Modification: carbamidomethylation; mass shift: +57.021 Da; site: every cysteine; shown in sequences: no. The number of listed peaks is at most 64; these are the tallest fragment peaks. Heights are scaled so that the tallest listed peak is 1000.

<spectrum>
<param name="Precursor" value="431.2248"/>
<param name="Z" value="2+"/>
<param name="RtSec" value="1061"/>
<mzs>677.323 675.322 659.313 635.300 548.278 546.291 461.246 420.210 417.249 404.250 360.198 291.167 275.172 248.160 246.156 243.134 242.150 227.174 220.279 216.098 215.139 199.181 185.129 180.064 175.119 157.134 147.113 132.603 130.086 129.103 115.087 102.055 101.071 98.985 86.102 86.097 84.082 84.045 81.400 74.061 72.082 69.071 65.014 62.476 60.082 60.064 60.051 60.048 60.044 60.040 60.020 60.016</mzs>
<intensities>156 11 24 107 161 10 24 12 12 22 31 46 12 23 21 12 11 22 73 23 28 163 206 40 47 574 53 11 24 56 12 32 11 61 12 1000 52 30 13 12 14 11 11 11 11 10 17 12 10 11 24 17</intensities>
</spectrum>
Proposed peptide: ALESTNAR
How sure: 98%
Precursor mass error: -0.2 ppm | Intensity explained: 70% | Bonds covered: 6 of 7 | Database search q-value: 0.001
Fragment annotation: 175.119 y1, 246.156 y2, 360.198 y3, 461.246 y4, 548.278 y5, 677.323 y6, 185.129 b2, 659.313 y6-H2O, 157.134 a2, 215.139 int LE-CO, 216.098 int TN, 243.134 int LE, 60.044 Imm-S, 74.061 Imm-T, 84.045 Imm-E-H2O, 86.097 Imm-L/I, 102.055 Imm-E

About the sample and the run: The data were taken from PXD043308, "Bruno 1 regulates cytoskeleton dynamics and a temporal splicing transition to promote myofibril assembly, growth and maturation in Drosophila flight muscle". Sampled organism(s): Drosophila melanogaster. Experimental condition: material: flight muscle. The protease used was trypsin. Which instrument and fragmentation? Q Exactive HF and HCD.